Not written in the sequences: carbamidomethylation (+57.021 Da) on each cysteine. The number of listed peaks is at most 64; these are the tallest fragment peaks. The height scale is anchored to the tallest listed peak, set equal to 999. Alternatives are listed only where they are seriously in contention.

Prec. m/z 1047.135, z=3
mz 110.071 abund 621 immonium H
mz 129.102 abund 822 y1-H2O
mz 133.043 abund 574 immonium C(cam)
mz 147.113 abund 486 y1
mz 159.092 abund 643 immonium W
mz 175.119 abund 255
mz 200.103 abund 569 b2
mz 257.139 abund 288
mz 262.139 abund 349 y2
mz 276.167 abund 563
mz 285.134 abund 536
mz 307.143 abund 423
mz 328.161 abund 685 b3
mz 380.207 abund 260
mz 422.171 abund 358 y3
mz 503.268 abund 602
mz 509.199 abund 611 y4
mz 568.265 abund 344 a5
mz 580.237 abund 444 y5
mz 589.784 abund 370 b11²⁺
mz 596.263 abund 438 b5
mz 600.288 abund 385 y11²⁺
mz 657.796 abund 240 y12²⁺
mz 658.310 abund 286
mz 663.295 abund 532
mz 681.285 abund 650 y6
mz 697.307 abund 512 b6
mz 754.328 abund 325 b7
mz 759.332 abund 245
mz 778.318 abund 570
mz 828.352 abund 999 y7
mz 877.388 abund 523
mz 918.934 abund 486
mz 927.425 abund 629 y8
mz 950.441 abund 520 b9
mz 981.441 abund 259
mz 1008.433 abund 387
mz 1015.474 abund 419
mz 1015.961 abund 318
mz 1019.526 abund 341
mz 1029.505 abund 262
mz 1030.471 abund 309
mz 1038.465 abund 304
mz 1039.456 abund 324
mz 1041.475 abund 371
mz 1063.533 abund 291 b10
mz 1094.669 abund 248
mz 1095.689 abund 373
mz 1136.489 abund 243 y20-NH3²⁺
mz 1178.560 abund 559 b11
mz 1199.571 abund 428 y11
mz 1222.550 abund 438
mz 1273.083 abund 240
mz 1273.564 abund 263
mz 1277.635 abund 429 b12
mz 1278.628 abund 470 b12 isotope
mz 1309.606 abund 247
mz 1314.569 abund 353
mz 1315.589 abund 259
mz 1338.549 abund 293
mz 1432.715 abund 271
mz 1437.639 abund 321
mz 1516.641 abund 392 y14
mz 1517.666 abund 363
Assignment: AQQMHTGPVLDVCWSDDGSKVFTASCDK
Probability: 99%
Modified residues: only the fixed ones | Calculated mass: 3138.3845 Da | Matched intensity: 53% | Neutral mass: 3138.383 Da

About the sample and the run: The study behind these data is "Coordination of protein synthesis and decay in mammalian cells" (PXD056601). The sample analysed here came from Mus musculus. The study asks how changes in global protein synthesis rates alter protein degradation and dilution rates in mammalian cells. It combines live-cell imaging and modelling with label-free proteomics of mouse fibroblasts (NIH/3T3) and mouse embryonic stem cells (CGR8) treated with cycloheximide or DMSO vehicle. Digest: trypsin. Setup: Orbitrap Exploris 480, HCD.